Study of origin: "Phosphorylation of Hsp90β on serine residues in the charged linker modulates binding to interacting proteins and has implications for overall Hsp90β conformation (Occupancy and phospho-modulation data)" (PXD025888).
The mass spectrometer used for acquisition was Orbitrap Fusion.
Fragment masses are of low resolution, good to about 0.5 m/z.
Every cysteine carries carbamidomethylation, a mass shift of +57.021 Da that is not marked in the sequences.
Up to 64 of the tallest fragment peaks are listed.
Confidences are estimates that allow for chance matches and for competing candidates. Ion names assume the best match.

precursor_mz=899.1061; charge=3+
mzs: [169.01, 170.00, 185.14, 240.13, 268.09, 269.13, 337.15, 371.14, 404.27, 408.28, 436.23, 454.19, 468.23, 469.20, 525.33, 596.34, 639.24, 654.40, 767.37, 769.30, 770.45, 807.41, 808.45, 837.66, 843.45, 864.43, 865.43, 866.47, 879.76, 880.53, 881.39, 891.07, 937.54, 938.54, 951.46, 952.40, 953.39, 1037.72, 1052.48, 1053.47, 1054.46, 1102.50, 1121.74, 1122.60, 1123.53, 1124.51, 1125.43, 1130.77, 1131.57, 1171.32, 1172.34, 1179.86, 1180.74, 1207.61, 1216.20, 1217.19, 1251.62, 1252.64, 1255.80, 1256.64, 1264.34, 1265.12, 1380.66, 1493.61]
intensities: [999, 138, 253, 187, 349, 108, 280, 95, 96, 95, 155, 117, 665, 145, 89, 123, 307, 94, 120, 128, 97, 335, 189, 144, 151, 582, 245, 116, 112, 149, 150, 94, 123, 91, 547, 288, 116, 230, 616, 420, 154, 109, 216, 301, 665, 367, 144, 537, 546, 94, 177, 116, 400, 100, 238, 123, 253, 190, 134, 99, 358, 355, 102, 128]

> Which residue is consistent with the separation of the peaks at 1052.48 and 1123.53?
Between the peaks lies a gap of 71.05, matching alanine (A), for which the residue mass is 71.04.

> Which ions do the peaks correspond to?
y1 +R[Label:13C(6)15N(4)] (185.14); y3 +SV (371.14); y4 +P (468.23); y5 +Q (596.34); y7 +PN (807.41); y7^2 (404.27); y8 +G (864.43); y9 +S (951.46); y10 +T (1052.48); y11 +A (1123.53); y12 +Q (1251.62); y14 +NQ (1493.61); y16^2 +K[Label:13C(6)15N(2)]E (879.76); y19^2 +AED (1037.72); y20^2 +E (1102.50); y21^2 +G (1130.77); y22^2 +V (1179.86); y24^2 +PA (1264.34); y24^3 (843.45); b2 +PA (169.01); b4 +PA (337.15); b5 +V (436.23); y21-18^2 (1121.74); a5 (408.28); y17^2 or b10 (937.54); y4 M+1 (469.20); y7 M+1 (808.45); y8 M+1 (865.43); y9 M+1 (952.40); y10 M+1 (1053.47); y11 M+1 (1124.51); y12 M+1 (1252.64)

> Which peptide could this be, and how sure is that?
1. PAPAVGEAEDK[Label:13C(6)15N(2)]ENQQATSGPNQPSVR[Label:13C(6)15N(4)] (99%)

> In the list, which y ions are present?
y1, y3, y4, y5, y7, y8, y9, y10, y11, y12, y14, y16, y19, y20, y21, y22 and y24.

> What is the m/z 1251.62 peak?
m/z 1251.62 is identified as y12, representing the last 12 residues (QATSGPNQPSVR), charge 1+.

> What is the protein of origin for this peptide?
Y-box-binding protein 3 (YBX3, P16989), residues 301 to 326.